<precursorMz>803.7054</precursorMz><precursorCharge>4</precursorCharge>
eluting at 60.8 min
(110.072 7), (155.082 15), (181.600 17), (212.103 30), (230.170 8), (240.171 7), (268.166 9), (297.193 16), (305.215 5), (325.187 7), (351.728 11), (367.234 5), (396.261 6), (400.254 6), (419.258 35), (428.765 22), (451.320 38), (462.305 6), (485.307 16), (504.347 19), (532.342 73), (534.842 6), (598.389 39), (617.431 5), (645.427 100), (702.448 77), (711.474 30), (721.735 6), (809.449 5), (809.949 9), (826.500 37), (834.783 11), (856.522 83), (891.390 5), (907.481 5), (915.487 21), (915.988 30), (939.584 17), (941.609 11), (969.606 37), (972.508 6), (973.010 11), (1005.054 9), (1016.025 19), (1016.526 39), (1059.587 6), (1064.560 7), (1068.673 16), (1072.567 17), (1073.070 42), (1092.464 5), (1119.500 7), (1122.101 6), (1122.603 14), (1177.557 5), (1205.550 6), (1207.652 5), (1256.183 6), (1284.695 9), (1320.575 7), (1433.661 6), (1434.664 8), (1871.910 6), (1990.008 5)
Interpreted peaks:
ion	m/z
y1	451.320
y2	598.389
y3	711.474
y4	826.500
y5	939.584
y10++	809.449
y12++	915.487
y13++	972.508
y14++	1016.025
y15++	1072.567
y16++	1122.101
b1	419.258
b2	532.342
b3	645.427
b4	702.448
b6	856.522
b7	969.606
b8	1068.673
b17-NH3++	1064.560
a2	504.347
a3	617.431
a7	941.609
internal-GP	155.082
internal-NP	212.103
internal-IGP	268.166
internal-IGPG	325.187
internal-PGLV	367.234
imm H	110.072
tag ion	305.215
y10++ 13C	809.949
y12++ 13C	915.988
y13++ 13C	973.010
y14++ 13C	1016.526
y15++ 13C	1073.070
y16++ 13C	1122.603
Likeliest peptide: [TMTpro]-NIIGPGLVLSNPDRPC[Carbamidomethyl]HQIDLFK[TMTpro] (99%)
Mods: a TMTpro tag on the N-terminus, carbamidomethylation on C16 and a TMTpro tag on K23
Molecular formula: C132[13C]14H237N35[15N]4O39S
Calculated monoisotopic mass: 3210.7833 Da
Precursor error: +2.9 ppm
Explained intensity: 80%
Bond coverage: 16 of 22
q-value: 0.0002
Source protein: Glycine amidinotransferase, mitochondrial (Gatm, Q9D964)
Observed mass: 3210.792 Da
Peptide ends: one end was not made by the enzyme

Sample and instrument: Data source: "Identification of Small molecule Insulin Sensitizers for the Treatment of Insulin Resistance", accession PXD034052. In terms of species, the sample is from Mus musculus. Recorded for this sample: multiplex: pooled TMTpro-16plex channels of mixed experimental conditions. Proteins were subjected to digestion with trypsin. Peptides were fragmented with HCD and the spectra were recorded on Orbitrap Eclipse.